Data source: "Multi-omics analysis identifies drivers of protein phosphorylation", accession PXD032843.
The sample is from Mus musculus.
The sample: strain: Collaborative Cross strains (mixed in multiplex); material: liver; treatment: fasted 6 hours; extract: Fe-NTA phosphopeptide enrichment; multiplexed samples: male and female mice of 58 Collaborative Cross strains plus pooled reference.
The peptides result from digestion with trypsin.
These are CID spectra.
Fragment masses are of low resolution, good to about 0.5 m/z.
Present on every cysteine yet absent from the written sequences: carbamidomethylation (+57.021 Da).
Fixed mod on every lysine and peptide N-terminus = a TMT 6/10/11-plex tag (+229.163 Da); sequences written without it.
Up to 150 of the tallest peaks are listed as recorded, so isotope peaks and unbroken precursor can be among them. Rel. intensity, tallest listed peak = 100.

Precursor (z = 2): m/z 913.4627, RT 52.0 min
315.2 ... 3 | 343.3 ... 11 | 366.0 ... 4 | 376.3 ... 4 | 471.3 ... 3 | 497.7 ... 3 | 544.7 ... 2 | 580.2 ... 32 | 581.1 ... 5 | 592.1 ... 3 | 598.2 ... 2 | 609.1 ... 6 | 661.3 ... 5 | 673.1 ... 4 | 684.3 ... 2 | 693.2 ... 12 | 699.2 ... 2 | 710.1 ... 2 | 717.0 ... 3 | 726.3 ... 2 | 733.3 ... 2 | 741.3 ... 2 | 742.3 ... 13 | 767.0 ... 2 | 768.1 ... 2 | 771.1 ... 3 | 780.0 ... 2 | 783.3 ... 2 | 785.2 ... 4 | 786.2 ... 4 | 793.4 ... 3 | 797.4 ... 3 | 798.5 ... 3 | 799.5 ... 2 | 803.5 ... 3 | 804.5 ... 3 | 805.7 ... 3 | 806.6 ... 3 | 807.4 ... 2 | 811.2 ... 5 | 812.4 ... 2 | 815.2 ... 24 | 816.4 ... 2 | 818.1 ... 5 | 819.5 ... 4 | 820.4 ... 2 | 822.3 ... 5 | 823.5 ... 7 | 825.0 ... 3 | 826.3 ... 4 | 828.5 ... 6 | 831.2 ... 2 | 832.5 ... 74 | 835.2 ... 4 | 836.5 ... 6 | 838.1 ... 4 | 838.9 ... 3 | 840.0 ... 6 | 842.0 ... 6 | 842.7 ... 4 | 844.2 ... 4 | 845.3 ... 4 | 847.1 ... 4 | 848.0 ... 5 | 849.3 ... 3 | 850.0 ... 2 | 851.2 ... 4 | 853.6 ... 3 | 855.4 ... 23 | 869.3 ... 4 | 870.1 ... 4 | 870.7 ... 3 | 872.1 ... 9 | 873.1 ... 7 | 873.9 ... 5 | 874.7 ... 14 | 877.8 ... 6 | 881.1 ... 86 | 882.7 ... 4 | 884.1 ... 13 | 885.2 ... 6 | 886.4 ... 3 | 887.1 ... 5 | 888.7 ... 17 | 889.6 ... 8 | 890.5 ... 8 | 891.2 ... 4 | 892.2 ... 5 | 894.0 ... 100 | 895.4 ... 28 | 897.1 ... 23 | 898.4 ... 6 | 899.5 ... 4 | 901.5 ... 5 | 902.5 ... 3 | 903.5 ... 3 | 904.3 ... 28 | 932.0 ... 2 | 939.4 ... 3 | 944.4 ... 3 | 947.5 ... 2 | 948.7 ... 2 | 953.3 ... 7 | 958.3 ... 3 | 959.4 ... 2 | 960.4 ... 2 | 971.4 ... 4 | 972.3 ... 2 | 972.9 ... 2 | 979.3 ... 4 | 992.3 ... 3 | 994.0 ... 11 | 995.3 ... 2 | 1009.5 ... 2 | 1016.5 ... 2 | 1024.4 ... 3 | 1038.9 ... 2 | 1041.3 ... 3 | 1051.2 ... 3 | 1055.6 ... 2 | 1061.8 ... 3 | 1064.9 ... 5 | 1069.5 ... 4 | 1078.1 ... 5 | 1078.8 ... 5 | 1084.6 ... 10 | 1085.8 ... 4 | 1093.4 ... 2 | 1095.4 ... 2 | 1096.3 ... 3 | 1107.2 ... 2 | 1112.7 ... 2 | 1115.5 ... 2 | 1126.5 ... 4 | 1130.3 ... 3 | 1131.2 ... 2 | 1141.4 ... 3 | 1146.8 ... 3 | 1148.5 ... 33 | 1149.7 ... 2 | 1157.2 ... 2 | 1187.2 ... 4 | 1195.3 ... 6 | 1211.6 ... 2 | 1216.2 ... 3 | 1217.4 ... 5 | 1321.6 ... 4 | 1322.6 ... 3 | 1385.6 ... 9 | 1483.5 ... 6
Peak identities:
832.5,b6
1148.5,y9
580.2,b4-H3PO4
904.3,precursor-H2O(2+)
888.7,b8-H3PO4
742.3,y12(2+)
693.2,y12-H3PO4(2+)
343.3,b1
1385.6,y12-H3PO4
889.6,b8-H3PO4 13C
581.1,b4-H3PO4 13C
376.3,y1
1069.5,b9-H2O
1321.6,b11
315.2,a1
1322.6,b11 13C
Likeliest peptide: LPAS[Phospho]PGPGTM[Oxidation]SEK (0.99)
Theoretical neutral mass: 1824.9098 Da
Precursor mass error: +0.5 ppm
Bonds covered: 5 of 12
Protein: Ptms protein (Ptms, Q66JR8)
Protein positions: 101-113
Taxon: Mus musculus
Residues whose order the peaks leave open: P2-S4, P5-G6, P7-S11